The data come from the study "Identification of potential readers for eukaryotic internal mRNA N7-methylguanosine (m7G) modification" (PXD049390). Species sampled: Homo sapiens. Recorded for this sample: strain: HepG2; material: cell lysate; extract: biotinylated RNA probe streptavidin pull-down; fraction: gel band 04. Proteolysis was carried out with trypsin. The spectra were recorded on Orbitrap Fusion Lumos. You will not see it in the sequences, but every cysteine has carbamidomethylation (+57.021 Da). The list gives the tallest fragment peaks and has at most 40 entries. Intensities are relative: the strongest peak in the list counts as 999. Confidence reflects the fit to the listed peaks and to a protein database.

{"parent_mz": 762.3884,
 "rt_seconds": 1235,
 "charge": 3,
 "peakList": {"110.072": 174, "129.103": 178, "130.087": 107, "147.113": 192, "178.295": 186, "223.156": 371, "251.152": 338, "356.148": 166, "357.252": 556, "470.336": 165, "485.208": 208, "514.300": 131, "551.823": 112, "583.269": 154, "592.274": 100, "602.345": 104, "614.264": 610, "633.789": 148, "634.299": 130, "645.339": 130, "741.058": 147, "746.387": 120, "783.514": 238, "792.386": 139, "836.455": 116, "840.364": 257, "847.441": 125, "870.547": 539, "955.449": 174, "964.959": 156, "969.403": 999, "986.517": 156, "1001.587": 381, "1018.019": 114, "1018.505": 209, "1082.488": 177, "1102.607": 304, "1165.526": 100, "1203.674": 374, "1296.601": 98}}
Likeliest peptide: HIM[+15.9949]SEPEEITTMSGQKLPLK
Certainty: almost certain
Modified residues: oxidation on M3
Formula: C98H165N25O33S2
Matched intensity: 79%
Bond coverage: 12 of 19
Protein: Cleavage and polyadenylation specificity factor subunit 3 (CPSF3, Q9UKF6)
Position in protein: 366-385
Stretches of unproven order: H1-I2, M3-E5, P6-E7, G14-K16, P18-L19
Identified fragments: 147.113 [y1], 357.252 [y3], 470.336 [y4], 783.514 [y7], 870.547 [y8], 1001.587 [y9], 551.823 [y10^2], 1203.674 [y11], 602.345 [y11^2], 836.455 [y15^2], 1018.019 [y18^2], 251.152 [b2], 614.264 [b5], 840.364 [b7], 969.403 [b8], 485.208 [b8^2], 1082.488 [b9], 592.274 [b10^2], 964.959 [b17^2], 129.103 [y1-H2O], 130.087 [y1-NH3], 1165.526 [b10-H2O], 583.269 [b10-H2O^2], 633.789 [b11-H2O^2], 223.156 [a2], 741.058 [prec-CH4SO^3], 356.148 [internal EPE], 110.072 [imm. H]